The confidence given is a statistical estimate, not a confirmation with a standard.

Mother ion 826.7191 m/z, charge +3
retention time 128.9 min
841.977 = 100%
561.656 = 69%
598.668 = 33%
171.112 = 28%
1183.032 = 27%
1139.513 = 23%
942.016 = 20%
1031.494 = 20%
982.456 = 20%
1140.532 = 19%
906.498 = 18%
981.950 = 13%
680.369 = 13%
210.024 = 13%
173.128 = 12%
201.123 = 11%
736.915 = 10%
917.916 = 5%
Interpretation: LSSEVQDITRNDDGSWHVEYK, probable, 90%
Modifications: none
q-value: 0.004
Species: Pseudomonas putida
Observed mass: 2477.135 Da
Peaks accounted for: {"y15^2": 917.916, "y16^2": 981.950, "y17^2": 1031.494, "y19^2": 1139.513, "y20^2": 1183.032, "b2": 201.123, "a2": 173.128, "y16^2+i": 982.456}

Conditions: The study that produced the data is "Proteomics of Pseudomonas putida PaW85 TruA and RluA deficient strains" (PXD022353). Sample source (organism): Pseudomonas putida KT2440. Sample details: strain: PaW85 (KT2440 isogenic); material: whole cells; genotype: wild type; medium: M9 glucose + casamino acids; time: mid-log phase. Digestion enzyme: trypsin. Spectrometer: LTQ Orbitrap XL.